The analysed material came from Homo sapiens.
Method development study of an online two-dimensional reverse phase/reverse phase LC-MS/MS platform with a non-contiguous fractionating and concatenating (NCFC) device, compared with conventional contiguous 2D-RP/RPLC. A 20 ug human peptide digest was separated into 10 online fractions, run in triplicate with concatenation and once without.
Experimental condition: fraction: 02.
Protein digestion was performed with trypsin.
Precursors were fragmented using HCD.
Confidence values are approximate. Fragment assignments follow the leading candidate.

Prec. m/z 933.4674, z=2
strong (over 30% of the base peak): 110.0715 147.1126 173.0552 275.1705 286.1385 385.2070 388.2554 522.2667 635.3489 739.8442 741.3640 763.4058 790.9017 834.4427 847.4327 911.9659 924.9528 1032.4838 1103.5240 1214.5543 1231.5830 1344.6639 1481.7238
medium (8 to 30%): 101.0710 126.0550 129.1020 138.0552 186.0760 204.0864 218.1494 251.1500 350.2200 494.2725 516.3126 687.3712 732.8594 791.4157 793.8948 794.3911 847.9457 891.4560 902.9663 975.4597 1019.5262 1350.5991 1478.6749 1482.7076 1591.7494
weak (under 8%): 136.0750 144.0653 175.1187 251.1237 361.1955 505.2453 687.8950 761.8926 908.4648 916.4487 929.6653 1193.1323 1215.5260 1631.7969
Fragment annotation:
y(1) +K	147.1126
y(2) +A	218.1494
y(3) +G	275.1705
y(4) +I	388.2554
y(5) +Q	516.3126
y(7) +GN	687.3712
y(9) +QC[Carbamidomethyl]	975.4597
y(10) +G	1032.4838
y(11) +A	1103.5240
y(12) +Q	1231.5830
y(13) +L	1344.6639
y(14) +H	1481.7238
y(14)²⁺	741.3640
y(15)²⁺ +V	790.9017
y(16)²⁺ +I	847.4327
b(1) +[Carbamyl]-E	173.0552
b(2) +I	286.1385
b(3) +V	385.2070
b(4) +H	522.2667
b(5) +L	635.3489
b(6) +Q	763.4058
b(7) +A	834.4427
b(8) +G	891.4560
b(9) +Q	1019.5262
b(13)	1478.6749
b(13)²⁺	739.8442
b(14) +I	1591.7494
y(1)-H2O	129.1020
y(12)-NH3	1214.5543
y(14)-NH3²⁺	732.8594
a(4)	494.2725
prec-NH3²⁺	924.9528
int HL	251.1500
int IVH	350.2200
imm(Q)	101.0710
imm(H)	110.0715
Potential peptides: {"[Carbamyl]-EIVHLQAGQC[Carbamidomethyl]GNQIGAK": "50%", "[Carbamyl]-EIVHIQAGQC[Carbamidomethyl]GNQIGAK": "50%"}
The I/L forms fit the peaks equally well.
Observed mass: 1864.920 Da